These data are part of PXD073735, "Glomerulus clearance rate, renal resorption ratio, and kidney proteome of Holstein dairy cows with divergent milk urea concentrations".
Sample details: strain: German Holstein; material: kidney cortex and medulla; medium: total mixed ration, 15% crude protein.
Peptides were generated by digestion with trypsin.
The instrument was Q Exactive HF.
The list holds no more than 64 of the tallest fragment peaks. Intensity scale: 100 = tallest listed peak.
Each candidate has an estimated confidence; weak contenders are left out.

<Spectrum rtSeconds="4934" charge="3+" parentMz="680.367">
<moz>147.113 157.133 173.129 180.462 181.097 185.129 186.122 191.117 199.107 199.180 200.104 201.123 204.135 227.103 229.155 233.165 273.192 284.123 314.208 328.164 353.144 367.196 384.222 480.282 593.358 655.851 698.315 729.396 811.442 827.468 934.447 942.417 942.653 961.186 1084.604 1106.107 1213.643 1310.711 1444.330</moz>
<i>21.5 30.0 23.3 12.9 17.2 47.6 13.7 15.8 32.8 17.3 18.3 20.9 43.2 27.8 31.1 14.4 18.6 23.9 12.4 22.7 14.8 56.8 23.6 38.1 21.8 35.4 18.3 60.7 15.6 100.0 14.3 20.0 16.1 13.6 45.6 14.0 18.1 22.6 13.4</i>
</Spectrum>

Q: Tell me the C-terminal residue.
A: K (lysine).

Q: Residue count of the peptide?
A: The peptide has 19 residues.

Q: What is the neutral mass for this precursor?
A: Taking the proton mass 1.00728 off the m/z and then multiplying by 3 gives 2038.079 Da.

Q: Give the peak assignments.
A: {"827.468": "y7", "729.396": "b7", "367.196": "y3", "185.129": "b2", "1084.604": "y10", "204.135": "y2", "480.282": "y4", "655.851": "y12(2+)", "199.107": "internal PT", "157.133": "a2", "227.103": "internal PE", "284.123": "internal PEG", "384.222": "b4", "173.129": "internal SL-CO", "1310.711": "y12", "593.358": "y5", "147.113": "y1", "201.123": "internal SL", "200.104": "internal AQ", "1213.643": "y11", "181.097": "internal PT-H2O", "186.122": "y2-H2O", "314.208": "internal SLL"}

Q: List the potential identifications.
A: LAAQPTFPEGSLFSLLYGK, near certain

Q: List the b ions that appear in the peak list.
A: b2, b4 and b7.

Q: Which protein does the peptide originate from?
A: Armadillo repeat containing 10 (ARMC10, A0ABI0NM64), residues 262 to 280.

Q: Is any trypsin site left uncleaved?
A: Count: 0.